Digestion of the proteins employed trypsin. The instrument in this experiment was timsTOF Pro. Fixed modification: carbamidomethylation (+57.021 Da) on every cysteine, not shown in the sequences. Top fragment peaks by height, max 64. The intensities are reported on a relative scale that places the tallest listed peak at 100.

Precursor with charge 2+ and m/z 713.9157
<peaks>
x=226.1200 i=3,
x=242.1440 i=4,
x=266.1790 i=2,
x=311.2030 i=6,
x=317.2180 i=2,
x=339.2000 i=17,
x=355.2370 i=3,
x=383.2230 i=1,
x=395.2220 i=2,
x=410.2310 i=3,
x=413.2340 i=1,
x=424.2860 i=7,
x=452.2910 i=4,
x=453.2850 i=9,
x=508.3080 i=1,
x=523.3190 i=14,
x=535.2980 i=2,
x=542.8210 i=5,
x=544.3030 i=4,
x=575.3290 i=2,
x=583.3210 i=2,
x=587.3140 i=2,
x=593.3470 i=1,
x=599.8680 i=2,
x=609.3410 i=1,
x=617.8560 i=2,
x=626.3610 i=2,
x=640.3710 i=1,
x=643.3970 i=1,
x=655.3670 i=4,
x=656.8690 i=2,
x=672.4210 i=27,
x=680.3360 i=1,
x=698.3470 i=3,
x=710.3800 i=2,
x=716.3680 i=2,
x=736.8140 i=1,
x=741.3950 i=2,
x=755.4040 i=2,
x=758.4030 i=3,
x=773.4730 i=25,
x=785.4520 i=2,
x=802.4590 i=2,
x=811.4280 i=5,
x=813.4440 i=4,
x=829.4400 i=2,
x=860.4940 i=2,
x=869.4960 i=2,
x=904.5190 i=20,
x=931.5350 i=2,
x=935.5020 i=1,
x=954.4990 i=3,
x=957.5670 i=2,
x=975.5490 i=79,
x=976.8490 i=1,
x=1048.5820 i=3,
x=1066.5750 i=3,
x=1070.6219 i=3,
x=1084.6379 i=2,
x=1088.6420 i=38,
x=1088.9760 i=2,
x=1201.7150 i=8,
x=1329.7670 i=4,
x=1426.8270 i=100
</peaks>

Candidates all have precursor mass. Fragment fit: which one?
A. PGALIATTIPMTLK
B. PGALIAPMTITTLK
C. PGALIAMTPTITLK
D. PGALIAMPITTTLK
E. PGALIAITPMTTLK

(C)
Count of matched b and y ions: 9 for A, 9 for B, 12 for C, 10 for D and 9 for E.

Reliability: 0.99
Peak assignments: b3 at 226.1200, b4 at 339.2000, int. TPTI at 413.2340, a5 at 424.2860, b5 at 452.2910, b6 at 523.3190, y13-17^2+ at 656.8690, y6 at 672.4210, b8 at 755.4040, y7 at 773.4730, y8 at 904.5190, b10-18 at 935.5020, y9 at 975.5490, b11-18 at 1048.5820, b11 at 1066.5750, y10-18 at 1070.6219, y10 at 1088.6420, y11 at 1201.7150, y13 at 1329.7670, prec at 1426.8270